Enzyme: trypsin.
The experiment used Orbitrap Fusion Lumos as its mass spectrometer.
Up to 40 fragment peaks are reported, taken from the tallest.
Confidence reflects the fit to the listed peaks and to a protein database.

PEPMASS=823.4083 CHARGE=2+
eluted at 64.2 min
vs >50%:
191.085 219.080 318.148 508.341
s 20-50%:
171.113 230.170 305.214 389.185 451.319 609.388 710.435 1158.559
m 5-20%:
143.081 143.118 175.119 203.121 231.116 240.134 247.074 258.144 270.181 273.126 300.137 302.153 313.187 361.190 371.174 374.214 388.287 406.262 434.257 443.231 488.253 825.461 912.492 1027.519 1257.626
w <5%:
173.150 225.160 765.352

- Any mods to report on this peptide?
  Yes, specifically a TMTpro tag on K13.

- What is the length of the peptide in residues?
  13 amino acid residues.

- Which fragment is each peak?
  451.319 (y1), 508.341 (y2), 609.388 (y3), 710.435 (y4), 825.461 (y5), 912.492 (y6), 1027.519 (y7), 1158.559 (y8), 1257.626 (y9), 219.080 (b2), 318.148 (b3), 389.185 (b4), 488.253 (b5), 300.137 (b3-H2O), 371.174 (b4-H2O), 191.085 (a2), 361.190 (a4), 143.118 (int. VA-CO), 171.113 (int. VA), 203.121 (int. MV-CO), 231.116 (int. MV), 247.074 (int. MD), 270.181 (int. VAV), 302.153 (int. MVA), 305.214 (intact tag)

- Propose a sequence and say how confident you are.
  SMVAVMDSDTTGK(+304.21) [secure]

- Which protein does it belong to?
  Calpain small subunit 1 (Capns1, O88456), residues 146 to 158.

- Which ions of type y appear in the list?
  y1, y2, y3, y4, y5, y6, y7, y8 and y9.